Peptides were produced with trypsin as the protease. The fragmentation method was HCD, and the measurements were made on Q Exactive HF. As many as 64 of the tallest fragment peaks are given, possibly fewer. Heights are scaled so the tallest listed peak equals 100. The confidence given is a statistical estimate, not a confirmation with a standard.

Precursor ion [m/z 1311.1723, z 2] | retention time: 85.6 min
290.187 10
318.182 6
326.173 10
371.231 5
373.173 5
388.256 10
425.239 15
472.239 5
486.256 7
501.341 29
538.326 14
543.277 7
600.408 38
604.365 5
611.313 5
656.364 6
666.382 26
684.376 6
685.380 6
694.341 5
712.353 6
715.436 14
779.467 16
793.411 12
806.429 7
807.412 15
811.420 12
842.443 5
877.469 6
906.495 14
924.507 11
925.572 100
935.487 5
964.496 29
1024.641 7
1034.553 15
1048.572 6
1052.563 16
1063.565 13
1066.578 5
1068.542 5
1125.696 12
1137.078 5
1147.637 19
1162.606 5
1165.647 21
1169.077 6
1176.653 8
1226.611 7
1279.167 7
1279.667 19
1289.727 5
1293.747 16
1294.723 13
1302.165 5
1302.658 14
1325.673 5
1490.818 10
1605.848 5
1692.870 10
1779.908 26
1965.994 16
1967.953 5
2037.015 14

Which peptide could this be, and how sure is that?
LGISDVAWSSDSNLLVSASDDKTLK [0.99]

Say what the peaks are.
371.231 → b4
373.173 → internal GISD
486.256 → b5
604.365 → y5
656.364 → b7
806.429 → y7
842.443 → b8
877.469 → y8
964.496 → y9
1063.565 → y10
1068.542 → y20^2+
1176.653 → y11
1289.727 → y12
1302.165 → precursor-H2O^2+
1302.658 → precursor-NH3^2+
1490.818 → y14
1605.848 → y15
1692.870 → y16
1779.908 → y17
1965.994 → y18
2037.015 → y19

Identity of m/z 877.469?
The peak at m/z 877.469 comes from y8, that is, the last 8 residues (ASDDKTLK), charge 1+.